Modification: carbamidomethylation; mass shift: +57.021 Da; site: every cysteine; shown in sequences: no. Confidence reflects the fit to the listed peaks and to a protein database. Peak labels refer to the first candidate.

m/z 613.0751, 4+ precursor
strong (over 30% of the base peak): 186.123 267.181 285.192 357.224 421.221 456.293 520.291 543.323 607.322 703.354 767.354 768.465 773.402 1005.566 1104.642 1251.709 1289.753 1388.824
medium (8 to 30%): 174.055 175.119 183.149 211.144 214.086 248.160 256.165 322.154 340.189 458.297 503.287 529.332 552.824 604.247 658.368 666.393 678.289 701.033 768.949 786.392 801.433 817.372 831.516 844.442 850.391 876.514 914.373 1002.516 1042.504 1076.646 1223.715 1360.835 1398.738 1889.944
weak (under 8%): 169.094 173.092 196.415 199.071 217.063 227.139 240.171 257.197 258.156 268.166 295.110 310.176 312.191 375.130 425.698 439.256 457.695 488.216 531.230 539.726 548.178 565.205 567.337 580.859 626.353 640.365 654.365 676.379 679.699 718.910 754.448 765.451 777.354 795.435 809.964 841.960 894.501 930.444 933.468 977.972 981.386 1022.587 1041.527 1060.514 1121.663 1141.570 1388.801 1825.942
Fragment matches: 169.094 b_2-NH3; 175.119 y_1; 186.123 b_2; 257.197 a_3; 258.156 y_2-CH4SO; 267.181 b_3-H2O; 268.166 b_3-NH3; 285.192 b_3; 322.154 y_2; 340.189 internal-PLE; 357.224 y_3-CH4SO; 421.221 y_3; 425.698 y_7-CH4SO²⁺; 439.256 internal-VPLE; 456.293 y_4-CH4SO; 457.695 y_7²⁺; 520.291 y_4; 531.230 y_8²⁺; 543.323 y_5-CH4SO; 580.859 b_11²⁺; 607.322 y_5; 666.393 internal-PLEGIR; 703.354 y_6-CH4SO; 767.354 y_6; 841.960 b_15²⁺; 850.391 y_7-CH4SO; 977.972 y_16²⁺; 1289.753 b_12; 1360.835 a_13; 1388.824 b_13
Best hit: GKVPLEGIRPIEVFM[Oxidation]CSVVM[Oxidation]R
Confidence in the match: 0.99
Monoisotopic mass: 2448.2691 Da
Explained intensity: 52%
Bond coverage: 13 of 20
Organism: Sordaria macrospora
Order not fixed by the main ion series: G1-K2, P4-L5, E6-I11

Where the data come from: In terms of species, the sample is from Sordaria macrospora. Sample conditions: strain: R19027 (wild type); genotype: wild type; genome: PRJNA391581; material: mycelium; time: 7 days; medium: BMM liquid medium; method: trypsin digestion, pH 8. Proteins were digested with trypsin.